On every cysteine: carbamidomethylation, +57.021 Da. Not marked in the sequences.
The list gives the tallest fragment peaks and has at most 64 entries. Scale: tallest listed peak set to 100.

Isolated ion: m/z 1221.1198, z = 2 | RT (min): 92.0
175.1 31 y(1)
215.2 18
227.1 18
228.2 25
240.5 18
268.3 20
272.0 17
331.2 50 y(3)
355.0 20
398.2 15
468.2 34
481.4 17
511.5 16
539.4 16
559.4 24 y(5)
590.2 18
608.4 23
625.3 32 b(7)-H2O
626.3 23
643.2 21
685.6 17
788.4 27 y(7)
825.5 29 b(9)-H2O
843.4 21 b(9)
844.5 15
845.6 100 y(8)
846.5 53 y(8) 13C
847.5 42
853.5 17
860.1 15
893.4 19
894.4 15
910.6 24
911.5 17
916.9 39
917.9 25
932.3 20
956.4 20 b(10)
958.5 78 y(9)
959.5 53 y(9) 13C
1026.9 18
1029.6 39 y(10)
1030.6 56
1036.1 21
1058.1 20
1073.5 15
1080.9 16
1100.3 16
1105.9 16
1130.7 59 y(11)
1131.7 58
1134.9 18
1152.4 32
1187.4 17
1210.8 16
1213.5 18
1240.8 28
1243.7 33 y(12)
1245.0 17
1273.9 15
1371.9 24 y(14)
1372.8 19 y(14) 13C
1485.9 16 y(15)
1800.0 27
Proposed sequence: GDVQGSVEAINGALTALGNDEVGVR (99%)
Modified residues: none
Calculated monoisotopic mass: 2440.2194 Da
Backbone bonds with an ion: 12 of 24
Protein match: Translation initiation factor IF-2 (infB, A0A2N9AQR3)
Protein's organism: Methylorubrum extorquens
Precursor neutral mass: 2440.225 Da

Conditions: Species: Methylorubrum extorquens PA1. Sample details: strain: PA1; material: bacterial cells. Proteins were cut into peptides with trypsin. The measurements used Orbitrap Fusion as the mass spectrometer and HCD for fragmentation. Fragment masses are of low resolution, good to about 0.5 m/z.